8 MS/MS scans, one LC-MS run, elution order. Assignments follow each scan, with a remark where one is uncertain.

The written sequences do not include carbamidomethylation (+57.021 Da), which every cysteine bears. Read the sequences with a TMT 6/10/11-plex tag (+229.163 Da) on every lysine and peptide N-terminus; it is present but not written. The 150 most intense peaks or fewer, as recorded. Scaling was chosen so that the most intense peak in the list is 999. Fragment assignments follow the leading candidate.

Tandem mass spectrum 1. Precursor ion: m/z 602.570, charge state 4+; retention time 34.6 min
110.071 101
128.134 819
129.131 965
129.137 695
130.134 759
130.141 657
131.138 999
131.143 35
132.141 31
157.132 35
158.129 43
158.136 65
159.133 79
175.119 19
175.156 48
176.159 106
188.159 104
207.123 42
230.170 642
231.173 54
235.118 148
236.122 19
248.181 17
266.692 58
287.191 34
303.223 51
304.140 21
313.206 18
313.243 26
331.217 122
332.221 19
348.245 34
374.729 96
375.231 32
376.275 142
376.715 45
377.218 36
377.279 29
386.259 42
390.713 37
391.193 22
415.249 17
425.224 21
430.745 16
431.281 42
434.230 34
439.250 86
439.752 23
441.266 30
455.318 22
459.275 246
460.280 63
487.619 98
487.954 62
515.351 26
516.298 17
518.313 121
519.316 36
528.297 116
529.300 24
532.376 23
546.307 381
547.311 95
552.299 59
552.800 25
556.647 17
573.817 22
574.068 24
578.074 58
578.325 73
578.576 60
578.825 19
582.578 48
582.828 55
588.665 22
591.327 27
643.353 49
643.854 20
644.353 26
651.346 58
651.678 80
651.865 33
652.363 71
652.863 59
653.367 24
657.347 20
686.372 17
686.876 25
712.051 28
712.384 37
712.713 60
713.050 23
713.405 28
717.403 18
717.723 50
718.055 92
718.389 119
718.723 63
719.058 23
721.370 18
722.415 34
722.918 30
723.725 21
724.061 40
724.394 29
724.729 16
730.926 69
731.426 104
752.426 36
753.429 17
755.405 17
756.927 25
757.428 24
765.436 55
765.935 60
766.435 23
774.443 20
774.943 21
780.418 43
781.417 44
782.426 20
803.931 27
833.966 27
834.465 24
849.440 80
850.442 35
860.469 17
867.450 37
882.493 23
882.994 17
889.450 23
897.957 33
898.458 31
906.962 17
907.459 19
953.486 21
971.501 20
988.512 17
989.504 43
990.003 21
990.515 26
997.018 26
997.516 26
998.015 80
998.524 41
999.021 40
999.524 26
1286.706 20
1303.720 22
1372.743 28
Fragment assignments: imm. H = 110.071, reporter ion = 128.134, reporter ion = 129.131, reporter ion = 129.137, reporter ion = 130.134, reporter ion = 130.141, reporter ion = 131.138, reporter ion = 131.143, reporter ion 13C = 132.141, int PH-CO = 207.123, cleaved tag = 230.170, cleaved tag 13C = 231.173, int PH = 235.118, int PH 13C = 236.122, y2^2 = 266.692, a1 = 303.223, b1 = 331.217, b1 13C = 332.221, y4^2 = 374.729, y4^2 13C = 375.231, y1 = 376.275, y1 13C = 377.279, b5^2 = 390.713, b6-H3PO4^2 = 425.224, a2 = 431.281, y5^2 = 439.250, y5^2 13C = 439.752, b2-H2O = 441.266, int PK = 455.318, b2 = 459.275, b2 13C = 460.280, y8^3 = 487.619, y8^3 13C = 487.954, y2-NH3 = 515.351, a3 = 518.313, a3 13C = 519.316, b3-H2O = 528.297, b3-H2O 13C = 529.300, y2 = 532.376, b3 = 546.307, b3 13C = 547.311, p-H3PO4^4 = 578.074, p-H3PO4^4 13C = 578.325, p-H3PO4^4 13C2 = 578.576, p-H3PO4^4 13C3 = 578.825, int PKEE = 713.405, y8-NH3^2 = 722.415, y8-NH3^2 13C = 722.918, y8^2 = 730.926, y4-NH3 = 731.426, a5 = 752.426, a5 13C = 753.429, y9-H3PO4^2 = 765.436, y9-H3PO4^2 13C = 765.935, y9-H3PO4^2 13C2 = 766.435, b5 = 780.418, b10-H3PO4^2 = 781.417, y10-H3PO4^2 = 833.966, y10-H3PO4^2 13C = 834.465, b6-H3PO4 = 849.440, b6-H3PO4 13C = 850.442, y5-NH3 = 860.469, y11-H3PO4^2 = 882.493, y11-H3PO4^2 13C = 882.994, b12-H3PO4^2 = 889.450, y6-NH3 = 989.504, y6-NH3 13C = 990.515
Ranked matches: {"TQSPHS[Phospho]PKEESERK": 0.99}

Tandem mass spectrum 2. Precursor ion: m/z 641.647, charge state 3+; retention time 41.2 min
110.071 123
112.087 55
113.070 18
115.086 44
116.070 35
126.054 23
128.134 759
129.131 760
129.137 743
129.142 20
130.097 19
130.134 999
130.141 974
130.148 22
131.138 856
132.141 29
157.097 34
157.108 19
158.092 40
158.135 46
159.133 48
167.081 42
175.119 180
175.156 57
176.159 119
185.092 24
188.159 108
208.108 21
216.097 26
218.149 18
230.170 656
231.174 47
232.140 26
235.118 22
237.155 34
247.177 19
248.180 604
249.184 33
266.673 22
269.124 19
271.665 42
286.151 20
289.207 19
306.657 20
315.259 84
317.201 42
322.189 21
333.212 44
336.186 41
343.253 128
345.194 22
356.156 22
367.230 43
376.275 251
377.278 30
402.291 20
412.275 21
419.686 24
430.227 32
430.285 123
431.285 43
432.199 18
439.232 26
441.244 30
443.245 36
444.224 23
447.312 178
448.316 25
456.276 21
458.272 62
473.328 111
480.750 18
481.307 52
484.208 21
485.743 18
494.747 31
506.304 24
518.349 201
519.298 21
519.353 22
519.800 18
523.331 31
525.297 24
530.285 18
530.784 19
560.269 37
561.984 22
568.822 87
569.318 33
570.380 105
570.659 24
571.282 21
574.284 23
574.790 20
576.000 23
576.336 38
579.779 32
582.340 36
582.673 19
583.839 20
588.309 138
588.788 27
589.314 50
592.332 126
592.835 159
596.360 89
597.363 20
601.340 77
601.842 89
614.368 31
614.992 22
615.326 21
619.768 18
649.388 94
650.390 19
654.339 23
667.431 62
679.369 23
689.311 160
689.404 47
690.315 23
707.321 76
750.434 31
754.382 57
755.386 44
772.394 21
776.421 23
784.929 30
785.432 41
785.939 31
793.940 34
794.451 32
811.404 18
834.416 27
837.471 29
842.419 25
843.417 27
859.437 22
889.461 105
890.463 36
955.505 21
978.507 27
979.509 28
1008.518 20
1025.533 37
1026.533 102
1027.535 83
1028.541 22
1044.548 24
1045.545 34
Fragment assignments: imm. R-NH3 = 112.087, reporter ion = 128.134, reporter ion = 129.131, reporter ion = 129.137, reporter ion = 129.142, reporter ion = 130.134, reporter ion = 130.141, reporter ion = 130.148, reporter ion = 131.138, reporter ion 13C = 132.141, cleaved tag = 230.170, cleaved tag 13C = 231.174, b2^2 = 237.155, b3-H3PO4^2 = 271.665, a1 = 289.207, b1 = 317.201, b4-H3PO4^2 = 336.186, y1 = 376.275, y1 13C = 377.278, b5-H2O^2 = 419.686, y2-NH3 = 430.285, y2-NH3 13C = 431.285, b6-H3PO4^2 = 444.224, y2 = 447.312, y2 13C = 448.316, b2-NH3 = 456.276, b6-H2O^2 = 484.208, b7-H3PO4^2 = 494.747, y3 = 518.349, y3 13C = 519.353, b9-H3PO4^2 = 588.788, y4 = 649.388, y4 13C = 650.390, y5 = 750.434, y6 = 837.471
Ranked matches: {"SRS[Phospho]ESETSTMAAK": 0.90}

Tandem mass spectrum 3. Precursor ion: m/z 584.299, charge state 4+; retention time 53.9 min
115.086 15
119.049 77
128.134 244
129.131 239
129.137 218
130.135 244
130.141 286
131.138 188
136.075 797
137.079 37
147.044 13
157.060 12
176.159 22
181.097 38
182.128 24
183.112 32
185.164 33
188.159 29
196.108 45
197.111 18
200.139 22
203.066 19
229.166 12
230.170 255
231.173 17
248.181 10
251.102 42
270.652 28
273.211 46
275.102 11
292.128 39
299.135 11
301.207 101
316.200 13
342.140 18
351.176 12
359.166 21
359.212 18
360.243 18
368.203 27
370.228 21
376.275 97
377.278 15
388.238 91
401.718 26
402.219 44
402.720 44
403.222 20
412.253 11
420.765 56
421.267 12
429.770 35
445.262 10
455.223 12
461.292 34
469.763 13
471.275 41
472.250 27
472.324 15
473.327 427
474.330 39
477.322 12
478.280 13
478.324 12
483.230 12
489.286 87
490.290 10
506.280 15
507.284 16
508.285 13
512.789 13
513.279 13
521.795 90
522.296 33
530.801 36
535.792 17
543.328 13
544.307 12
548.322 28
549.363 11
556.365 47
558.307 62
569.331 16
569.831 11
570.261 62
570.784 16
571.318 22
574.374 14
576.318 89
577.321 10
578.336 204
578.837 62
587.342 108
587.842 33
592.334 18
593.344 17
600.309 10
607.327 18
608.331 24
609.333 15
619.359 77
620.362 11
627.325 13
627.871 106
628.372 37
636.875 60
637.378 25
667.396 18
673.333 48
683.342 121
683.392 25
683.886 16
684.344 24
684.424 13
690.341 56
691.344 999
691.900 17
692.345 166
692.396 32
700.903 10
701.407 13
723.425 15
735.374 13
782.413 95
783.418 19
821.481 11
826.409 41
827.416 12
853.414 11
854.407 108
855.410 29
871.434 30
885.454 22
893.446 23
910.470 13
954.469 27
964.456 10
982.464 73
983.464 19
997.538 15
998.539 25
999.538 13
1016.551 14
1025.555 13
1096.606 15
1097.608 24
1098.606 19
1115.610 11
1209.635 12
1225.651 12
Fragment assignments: reporter ion = 128.134, reporter ion = 129.131, reporter ion = 129.137, reporter ion = 130.135, reporter ion = 130.141, reporter ion = 131.138, imm. Y = 136.075, imm. Y 13C = 137.079, int SD = 203.066, cleaved tag = 230.170, cleaved tag 13C = 231.173, a1 = 273.211, int YQ = 292.128, b1 = 301.207, int SDR = 359.166, a2 = 360.243, b2-H2O = 370.228, y1 = 376.275, y1 13C = 377.278, b2 = 388.238, y5-H3PO4^2 = 420.765, y5-H3PO4^2 13C = 421.267, a3 = 461.292, b3-H2O = 471.275, int ISDR = 472.250, y2 = 473.327, y2 13C = 474.330, y6-H3PO4^2 = 478.280, b3 = 489.286, b3 13C = 490.290, y7-H3PO4^2 = 521.795, y7-H3PO4^2 13C = 522.296, a4 = 548.322, y3-H3PO4 = 556.365, b4-H2O = 558.307, y7^2 = 570.784, b4 = 576.318, b4 13C = 577.321, y8-H3PO4^2 = 578.336, y8-H3PO4^2 13C = 578.837, y8^2 = 627.325, y9-H3PO4^2 = 627.871, y9-H3PO4^2 13C = 628.372, b5-H2O = 673.333, y4-H3PO4 = 684.424, b5 = 691.344, y10-H3PO4^2 = 691.900, b5 13C = 692.345, a6 = 826.409, a6 13C = 827.416, b6 = 854.407, b6 13C = 855.410, a7 = 954.469, b7-H2O = 964.456, b7 = 982.464, b7 13C = 983.464
Ranked matches: {"ASTSDYQVISDRQT[Phospho]PK": 0.85, "ASTSDYQVIS[Phospho]DRQTPK": 0.15}
The fragments leave the site open.

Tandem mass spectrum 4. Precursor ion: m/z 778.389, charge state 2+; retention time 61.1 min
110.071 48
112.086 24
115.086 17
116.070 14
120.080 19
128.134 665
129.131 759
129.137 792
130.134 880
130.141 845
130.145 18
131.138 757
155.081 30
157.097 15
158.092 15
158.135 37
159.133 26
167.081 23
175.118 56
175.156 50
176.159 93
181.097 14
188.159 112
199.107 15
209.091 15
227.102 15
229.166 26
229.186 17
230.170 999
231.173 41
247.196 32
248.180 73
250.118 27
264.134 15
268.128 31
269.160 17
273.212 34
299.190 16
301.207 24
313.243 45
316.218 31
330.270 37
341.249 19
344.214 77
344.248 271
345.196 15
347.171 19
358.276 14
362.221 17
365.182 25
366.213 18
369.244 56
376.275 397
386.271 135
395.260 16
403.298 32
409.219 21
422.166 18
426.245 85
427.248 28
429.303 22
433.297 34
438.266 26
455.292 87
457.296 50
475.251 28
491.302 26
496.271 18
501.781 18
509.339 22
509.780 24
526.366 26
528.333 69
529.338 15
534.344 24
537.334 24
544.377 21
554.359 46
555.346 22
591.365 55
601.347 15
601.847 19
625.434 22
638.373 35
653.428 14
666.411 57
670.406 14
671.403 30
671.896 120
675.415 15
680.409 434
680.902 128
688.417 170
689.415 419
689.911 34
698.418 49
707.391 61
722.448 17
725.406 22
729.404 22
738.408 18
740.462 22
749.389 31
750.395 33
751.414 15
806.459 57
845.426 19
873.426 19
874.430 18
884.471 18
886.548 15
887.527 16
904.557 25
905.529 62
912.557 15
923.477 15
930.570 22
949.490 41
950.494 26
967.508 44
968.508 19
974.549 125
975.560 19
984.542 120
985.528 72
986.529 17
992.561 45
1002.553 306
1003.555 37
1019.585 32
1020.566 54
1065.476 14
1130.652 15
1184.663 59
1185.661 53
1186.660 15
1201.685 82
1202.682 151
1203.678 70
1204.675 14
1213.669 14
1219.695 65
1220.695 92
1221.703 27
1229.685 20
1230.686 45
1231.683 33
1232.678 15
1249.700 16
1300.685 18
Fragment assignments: imm. R-NH3 = 112.086, imm. F = 120.080, reporter ion = 128.134, reporter ion = 129.131, reporter ion = 129.137, reporter ion = 130.134, reporter ion = 130.141, reporter ion = 130.145, reporter ion = 131.138, cleaved tag = 230.170, cleaved tag 13C = 231.173, a1 = 358.276, y1 = 376.275, b1 = 386.271, b2-H3PO4 = 455.292, y2 = 491.302, b3-H3PO4 = 554.359, y3 = 638.373, b4-H3PO4 = 653.428, y4-H3PO4 = 707.391, p-H3PO4^2 = 729.404, b4 = 751.414, y5-H3PO4 = 806.459, y6-H3PO4 = 905.529, b6-H3PO4 = 967.508, b6-H3PO4 13C = 968.508, b6 = 1065.476
Ranked matches: {"RS[Phospho]VVS[Phospho]FDK": 0.90}

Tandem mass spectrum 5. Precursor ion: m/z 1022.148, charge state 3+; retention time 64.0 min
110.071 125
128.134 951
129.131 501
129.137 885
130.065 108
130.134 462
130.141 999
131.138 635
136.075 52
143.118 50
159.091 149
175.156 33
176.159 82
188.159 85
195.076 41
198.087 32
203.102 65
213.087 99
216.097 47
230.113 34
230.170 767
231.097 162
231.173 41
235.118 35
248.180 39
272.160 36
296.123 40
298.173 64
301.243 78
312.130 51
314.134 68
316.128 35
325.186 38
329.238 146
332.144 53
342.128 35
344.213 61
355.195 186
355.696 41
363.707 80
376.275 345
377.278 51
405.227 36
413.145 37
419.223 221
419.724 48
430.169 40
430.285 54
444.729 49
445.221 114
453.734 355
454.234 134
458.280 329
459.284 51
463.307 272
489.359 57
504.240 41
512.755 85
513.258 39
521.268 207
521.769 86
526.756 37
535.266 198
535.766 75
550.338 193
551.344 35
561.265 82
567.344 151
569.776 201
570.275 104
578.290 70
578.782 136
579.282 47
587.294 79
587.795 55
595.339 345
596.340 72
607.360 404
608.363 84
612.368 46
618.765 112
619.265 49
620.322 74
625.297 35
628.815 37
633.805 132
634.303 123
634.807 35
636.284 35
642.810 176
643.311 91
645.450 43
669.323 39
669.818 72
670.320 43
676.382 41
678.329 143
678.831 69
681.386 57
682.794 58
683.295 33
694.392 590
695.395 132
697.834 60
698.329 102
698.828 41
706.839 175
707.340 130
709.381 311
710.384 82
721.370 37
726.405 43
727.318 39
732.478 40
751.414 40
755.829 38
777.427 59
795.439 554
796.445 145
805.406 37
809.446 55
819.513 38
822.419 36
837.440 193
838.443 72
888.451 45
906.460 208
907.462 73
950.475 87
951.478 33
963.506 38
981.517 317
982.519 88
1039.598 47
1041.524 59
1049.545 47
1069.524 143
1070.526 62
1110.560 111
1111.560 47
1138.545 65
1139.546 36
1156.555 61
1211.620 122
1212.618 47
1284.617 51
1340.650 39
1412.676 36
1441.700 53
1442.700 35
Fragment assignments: imm. H = 110.071, reporter ion = 128.134, reporter ion = 129.131, reporter ion = 129.137, reporter ion = 130.134, reporter ion = 130.141, reporter ion = 131.138, imm. Y = 136.075, imm. W = 159.091, int SQ-H2O = 198.087, int TE-CO = 203.102, int TE-H2O = 213.087, int SQ = 216.097, cleaved tag = 230.170, int TE = 231.097, cleaved tag 13C = 231.173, int GIT = 272.160, b3^2 = 298.173, a1 = 301.243, int TET-H2O = 314.134, int EW = 316.128, b1 = 329.238, int TET = 332.144, b4^2 = 355.195, b4^2 13C = 355.696, y1 = 376.275, y1 13C = 377.278, b5^2 = 419.223, b5^2 13C = 419.724, a2 = 430.285, b6-H3PO4^2 = 453.734, b6-H3PO4^2 13C = 454.234, b2 = 458.280, b2 13C = 459.284, y2 = 463.307, b7-H3PO4^2 = 535.266, b7-H3PO4^2 13C = 535.766, y3 = 550.338, y3 13C = 551.344, a3 = 567.344, b8-H3PO4^2 = 578.782, b8-H3PO4^2 13C = 579.282, b3 = 595.339, b3 13C = 596.340, y4 = 607.360, y4 13C = 608.363, b8-H2O^2 = 618.765, b8-H2O^2 13C = 619.265, b9-H3PO4^2 = 642.810, b9-H3PO4^2 13C = 643.311, y5-H2O = 676.382, b10-H3PO4^2 = 678.329, b10-H3PO4^2 13C = 678.831, a4 = 681.386, b9-H2O^2 = 682.794, b9-H2O^2 13C = 683.295, y5 = 694.392, y5 13C = 695.395, b11-H3PO4^2 = 706.839, b11-H3PO4^2 13C = 707.340, b4 = 709.381, b4 13C = 710.384, b10^2 = 727.318, b11^2 = 755.829, y6-H2O = 777.427, y6 = 795.439, y6 13C = 796.445, a5 = 809.446, b5 = 837.440, b5 13C = 838.443, b6-H3PO4 = 906.460, b6-H3PO4 13C = 907.462, y7-H2O = 963.506, y7 = 981.517, y7 13C = 982.519, b7-H3PO4 = 1069.524, b7-H3PO4 13C = 1070.526, y8 = 1110.560, y8 13C = 1111.560, b8-H3PO4 = 1156.555, b9-H3PO4 = 1284.617, y10 = 1340.650, b11-H3PO4 = 1412.676, y11 = 1441.700, y11 13C = 1442.700
Ranked matches: {"VEHNQS[Phospho]YSQAGITETEWTSGSSK": 0.99}

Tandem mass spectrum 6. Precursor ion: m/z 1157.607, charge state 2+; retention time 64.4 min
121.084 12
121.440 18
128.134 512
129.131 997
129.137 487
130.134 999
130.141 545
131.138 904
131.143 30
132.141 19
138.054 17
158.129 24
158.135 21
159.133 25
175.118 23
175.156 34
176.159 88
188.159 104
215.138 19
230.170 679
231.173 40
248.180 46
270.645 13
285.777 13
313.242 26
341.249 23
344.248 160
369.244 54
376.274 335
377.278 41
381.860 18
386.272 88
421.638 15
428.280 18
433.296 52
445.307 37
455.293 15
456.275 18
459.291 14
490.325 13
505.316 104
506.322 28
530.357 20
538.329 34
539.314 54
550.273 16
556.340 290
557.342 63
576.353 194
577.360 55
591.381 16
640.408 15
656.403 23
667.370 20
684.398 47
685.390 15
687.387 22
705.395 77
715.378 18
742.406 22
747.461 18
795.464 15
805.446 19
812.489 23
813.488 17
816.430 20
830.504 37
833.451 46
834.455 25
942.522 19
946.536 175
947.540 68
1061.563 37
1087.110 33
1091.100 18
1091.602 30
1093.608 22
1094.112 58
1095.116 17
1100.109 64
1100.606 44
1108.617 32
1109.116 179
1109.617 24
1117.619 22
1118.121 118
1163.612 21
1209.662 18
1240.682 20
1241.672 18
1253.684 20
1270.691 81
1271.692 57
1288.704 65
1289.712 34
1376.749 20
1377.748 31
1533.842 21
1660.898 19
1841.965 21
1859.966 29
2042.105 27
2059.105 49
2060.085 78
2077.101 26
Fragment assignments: reporter ion = 128.134, reporter ion = 129.131, reporter ion = 129.137, reporter ion = 130.134, reporter ion = 130.141, reporter ion = 131.138, reporter ion = 131.143, reporter ion 13C = 132.141, cleaved tag = 230.170, cleaved tag 13C = 231.173, y1 = 376.274, y1 13C = 377.278, b1 = 386.272, a2 = 445.307, b2-H2O = 455.293, b2-NH3 = 456.275, y2 = 505.316, y2 13C = 506.322, b3-H2O = 556.340, b3-H2O 13C = 557.342, y3 = 576.353, y3 13C = 577.360, b4-H2O = 684.398, y4-H2O = 687.387, y4 = 705.395, b5-NH3 = 742.406, y5-NH3 = 816.430, y5 = 833.451, y5 13C = 834.455, b7-NH3 = 942.522, y6 = 946.536, y6 13C = 947.540, y7 = 1061.563, p-H3PO4^2 = 1108.617, b10-H3PO4 = 1270.691, b10-H3PO4 13C = 1271.692
Ranked matches: {"RSTQGVTLT[Phospho]DLQEAEK": 0.50, "RST[Phospho]QGVTLTDLQEAEK": 0.30, "RSTQGVT[Phospho]LTDLQEAEK": 0.15, "RS[Phospho]TQGVTLTDLQEAEK": 0.05}
The fragments leave the site open.

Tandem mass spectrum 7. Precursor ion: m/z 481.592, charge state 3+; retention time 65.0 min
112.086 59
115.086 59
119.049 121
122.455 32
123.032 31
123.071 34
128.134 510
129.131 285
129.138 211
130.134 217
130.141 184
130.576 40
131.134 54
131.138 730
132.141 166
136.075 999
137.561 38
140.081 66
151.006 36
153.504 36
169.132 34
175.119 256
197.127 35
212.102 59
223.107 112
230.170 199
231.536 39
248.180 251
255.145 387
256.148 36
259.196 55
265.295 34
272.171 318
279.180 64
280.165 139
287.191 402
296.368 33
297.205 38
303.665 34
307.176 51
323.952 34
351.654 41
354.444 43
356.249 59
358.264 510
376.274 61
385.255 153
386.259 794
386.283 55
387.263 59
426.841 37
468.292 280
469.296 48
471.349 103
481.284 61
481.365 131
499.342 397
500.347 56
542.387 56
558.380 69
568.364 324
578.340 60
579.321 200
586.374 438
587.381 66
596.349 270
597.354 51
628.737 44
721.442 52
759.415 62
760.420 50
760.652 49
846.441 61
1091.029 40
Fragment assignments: imm. R-NH3 = 112.086, reporter ion = 128.134, reporter ion = 129.131, reporter ion = 129.138, reporter ion = 130.134, reporter ion = 130.141, reporter ion = 131.134, reporter ion = 131.138, reporter ion 13C = 132.141, imm. Y = 136.075, y1 = 175.119, cleaved tag = 230.170, y2-NH3 = 255.145, y2-NH3 13C = 256.148, a1 = 259.196, y2 = 272.171, b1 = 287.191, a2 = 358.264, y3 = 385.255, b2 = 386.259, b2 13C = 387.263, y4-H3PO4 = 468.292, y4-H3PO4 13C = 469.296, a3 = 471.349, b3 = 499.342, b3 13C = 500.347, a4 = 558.380, b4-H2O = 568.364, b4 = 586.374, b4 13C = 587.381, y5-H3PO4 = 596.349, y5-H3PO4 13C = 597.354, y6-H3PO4 = 759.415, y6-H3PO4 13C = 760.420, y7-H3PO4 = 846.441
Ranked matches: {"GVISYQT[Phospho]LPR": 0.99}

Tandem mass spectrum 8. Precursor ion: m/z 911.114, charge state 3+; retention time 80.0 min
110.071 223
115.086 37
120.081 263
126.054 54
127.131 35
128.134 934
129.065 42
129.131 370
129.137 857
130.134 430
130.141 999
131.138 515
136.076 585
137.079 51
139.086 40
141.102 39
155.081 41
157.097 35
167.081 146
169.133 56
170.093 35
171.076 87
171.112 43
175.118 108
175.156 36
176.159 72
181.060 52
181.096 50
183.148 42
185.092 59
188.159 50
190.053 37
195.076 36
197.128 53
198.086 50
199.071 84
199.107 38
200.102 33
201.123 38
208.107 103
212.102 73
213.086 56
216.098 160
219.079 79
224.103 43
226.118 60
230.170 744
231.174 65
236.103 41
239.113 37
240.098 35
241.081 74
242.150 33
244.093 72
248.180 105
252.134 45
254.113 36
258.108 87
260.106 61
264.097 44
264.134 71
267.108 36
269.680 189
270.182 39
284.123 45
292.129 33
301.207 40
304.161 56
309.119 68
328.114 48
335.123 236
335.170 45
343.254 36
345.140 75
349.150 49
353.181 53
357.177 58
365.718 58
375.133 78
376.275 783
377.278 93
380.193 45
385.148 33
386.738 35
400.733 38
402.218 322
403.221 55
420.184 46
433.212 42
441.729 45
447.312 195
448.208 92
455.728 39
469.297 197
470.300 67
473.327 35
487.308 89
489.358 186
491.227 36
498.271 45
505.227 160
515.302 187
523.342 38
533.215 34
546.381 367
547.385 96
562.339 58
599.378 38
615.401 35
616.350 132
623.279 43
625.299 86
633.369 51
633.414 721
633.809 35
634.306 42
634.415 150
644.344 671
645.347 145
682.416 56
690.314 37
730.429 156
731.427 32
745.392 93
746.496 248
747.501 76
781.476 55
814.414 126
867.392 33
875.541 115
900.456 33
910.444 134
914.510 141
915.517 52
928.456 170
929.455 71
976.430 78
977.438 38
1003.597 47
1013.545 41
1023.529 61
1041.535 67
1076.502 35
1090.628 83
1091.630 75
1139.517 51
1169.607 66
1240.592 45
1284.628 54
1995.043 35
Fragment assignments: reporter ion = 127.131, reporter ion = 128.134, reporter ion = 129.131, reporter ion = 129.137, reporter ion = 130.134, reporter ion = 130.141, reporter ion = 131.138, cleaved tag = 230.170, cleaved tag 13C = 231.174, int SQE = 345.140, int LQD = 357.177, int QDM = 375.133, y1 = 376.275, y1 13C = 377.278, b2 = 402.218, b2 13C = 403.221, a3 = 487.308, y2 = 489.358, b3 = 515.302, y3 = 546.381, y3 13C = 547.385, y4-H2O = 615.401, a4 = 616.350, y4 = 633.414, y4 13C = 634.415, b4 = 644.344, b4 13C = 645.347, b5 = 745.392, y5 = 746.496, y5 13C = 747.501, b6-H3PO4 = 814.414, y6 = 875.541, b7-H3PO4 = 928.456, b7-H3PO4 13C = 929.455, y7 = 1003.597, b8-H3PO4 = 1041.535, y8 = 1090.628, y8 13C = 1091.630, b8 = 1139.517, b9-H3PO4 = 1169.607, b10-H3PO4 = 1284.628
Ranked matches: {"GDLETS[Phospho]NLQDMQSQEISGLK": 0.95}

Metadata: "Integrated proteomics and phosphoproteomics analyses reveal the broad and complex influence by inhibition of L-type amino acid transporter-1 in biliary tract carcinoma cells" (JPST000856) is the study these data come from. Species of origin: Homo sapiens. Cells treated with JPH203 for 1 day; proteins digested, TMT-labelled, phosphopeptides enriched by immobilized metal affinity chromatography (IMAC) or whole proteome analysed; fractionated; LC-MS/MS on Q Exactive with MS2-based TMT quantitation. Sample conditions: strain: KKU-100; material: biliary tract cancer cells; extract: IMAC phosphopeptide enrichment. The digest was prepared with trypsin. The spectra were recorded on Q Exactive.